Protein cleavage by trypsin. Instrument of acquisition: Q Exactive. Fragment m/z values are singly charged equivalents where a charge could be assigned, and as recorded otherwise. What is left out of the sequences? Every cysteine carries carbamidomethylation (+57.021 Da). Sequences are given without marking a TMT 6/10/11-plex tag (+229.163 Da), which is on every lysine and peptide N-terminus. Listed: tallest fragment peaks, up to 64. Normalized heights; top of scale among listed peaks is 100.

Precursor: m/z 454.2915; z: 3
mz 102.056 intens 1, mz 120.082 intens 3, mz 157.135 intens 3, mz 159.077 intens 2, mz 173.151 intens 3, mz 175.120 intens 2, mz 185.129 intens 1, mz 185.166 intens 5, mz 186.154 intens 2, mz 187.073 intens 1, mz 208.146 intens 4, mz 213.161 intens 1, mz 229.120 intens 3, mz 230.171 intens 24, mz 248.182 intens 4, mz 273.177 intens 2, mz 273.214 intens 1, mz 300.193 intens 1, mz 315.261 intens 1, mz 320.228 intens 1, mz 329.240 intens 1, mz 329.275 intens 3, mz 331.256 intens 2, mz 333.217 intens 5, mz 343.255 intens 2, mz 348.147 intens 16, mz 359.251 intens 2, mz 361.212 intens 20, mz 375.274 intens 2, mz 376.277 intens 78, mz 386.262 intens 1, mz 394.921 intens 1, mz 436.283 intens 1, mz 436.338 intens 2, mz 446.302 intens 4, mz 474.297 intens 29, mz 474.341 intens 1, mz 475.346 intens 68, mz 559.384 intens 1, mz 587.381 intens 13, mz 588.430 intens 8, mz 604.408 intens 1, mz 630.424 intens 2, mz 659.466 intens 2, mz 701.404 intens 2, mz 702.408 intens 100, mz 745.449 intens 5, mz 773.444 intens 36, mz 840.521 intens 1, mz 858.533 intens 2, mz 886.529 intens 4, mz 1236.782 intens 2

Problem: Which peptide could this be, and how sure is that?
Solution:
* MLLDALVK (confidence 99%)

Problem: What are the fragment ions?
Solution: {"376.277": "y1", "475.346": "y2", "588.430": "y3", "659.466": "y4", "361.212": "b1", "474.297": "b2", "587.381": "b3", "702.408": "b4", "773.444": "b5", "886.529": "b6", "359.251": "y1-NH3", "333.217": "a1", "446.302": "a2", "559.384": "a3", "745.449": "a5", "858.533": "a6", "157.135": "internal-AL-CO", "159.077": "internal-DA-CO", "185.129": "internal-AL", "185.166": "internal-LV-CO", "187.073": "internal-DA", "213.161": "internal-LV", "229.120": "internal-LD", "230.171": "intact tag"}

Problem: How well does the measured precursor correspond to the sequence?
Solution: Calc. m/z 454.2928, error -2.8 ppm.

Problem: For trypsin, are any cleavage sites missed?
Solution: The peptide contains none.

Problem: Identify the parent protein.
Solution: Succinate dehydrogenase iron-sulfur subunit (sdhB, Q0K8G0), residues 33 to 40.

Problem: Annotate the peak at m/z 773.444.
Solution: The annotation at m/z 773.444 is b5, which stands for the first 5 residues (MLLDA), charge 1+.